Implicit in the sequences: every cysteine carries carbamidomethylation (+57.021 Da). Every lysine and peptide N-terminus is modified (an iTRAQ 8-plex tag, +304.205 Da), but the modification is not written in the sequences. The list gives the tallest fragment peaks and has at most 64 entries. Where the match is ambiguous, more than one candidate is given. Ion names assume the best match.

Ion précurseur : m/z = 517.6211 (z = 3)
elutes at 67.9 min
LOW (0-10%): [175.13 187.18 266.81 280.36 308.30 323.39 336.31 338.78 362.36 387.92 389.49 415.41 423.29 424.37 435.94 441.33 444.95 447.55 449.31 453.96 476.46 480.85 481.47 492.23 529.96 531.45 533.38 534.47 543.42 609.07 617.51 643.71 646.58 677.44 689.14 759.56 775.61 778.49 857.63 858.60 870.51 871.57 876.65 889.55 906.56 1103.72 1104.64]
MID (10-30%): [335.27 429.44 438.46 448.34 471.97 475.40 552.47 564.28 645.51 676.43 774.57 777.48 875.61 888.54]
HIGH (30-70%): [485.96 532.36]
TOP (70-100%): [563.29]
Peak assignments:
y1+: 175.13
y2+: 335.27
y3+: 448.34
y4+: 563.29
y5+: 676.43
y5++: 338.78
y6+: 777.48
y6++: 389.49
y7+: 906.56
y7++: 453.96
b1+: 362.36
b2+: 475.40
b3+: 532.36
b4+: 645.51
b5+: 774.57
b5++: 387.92
b6+: 875.61
b6++: 438.46
b8+: 1103.72
b8++: 552.47
b9++: 609.07
b10++: 689.14
y7-H2O+: 888.54
y7-H2O++: 444.95
y9-H2O++: 529.96
b6-H2O+: 857.63
b6-H2O++: 429.44
b7-H2O++: 485.96
b8-H2O++: 543.42
a4+: 617.51
y3+ iso1: 449.31
b2+ iso1: 476.46
b3+ iso1: 533.38
y4+ iso1: 564.28
b4+ iso1: 646.58
y5+ iso1: 677.44
b5+ iso1: 775.61
y6+ iso1: 778.49
b6-H2O+ iso1: 858.60
b6+ iso1: 876.65
y7-H2O+ iso1: 889.55
b8+ iso1: 1104.64
ID: GLGLETLDICR
Probability: 0.99
Modifications: only the fixed ones; Elemental formula: C59[13C]7H115N18[15N]O21S; Theoretical neutral mass: 1549.8441 Da; Share of listed intensity explained: 90%; Bonds covered: 10 of 10; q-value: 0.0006; Observed mass: 1549.841 Da; Order not fixed by the main ion series: none

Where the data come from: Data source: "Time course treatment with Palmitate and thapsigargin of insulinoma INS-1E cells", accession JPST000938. The biological source of the sample is Rattus rattus. The sample: material: INS-1E insulinoma cells; strain: INS-1E. Proteolysis: trypsin. The instrument in this experiment was LTQ Orbitrap Velos; ions were fragmented by CID. The fragment scans are low resolution (about ±0.5 m/z).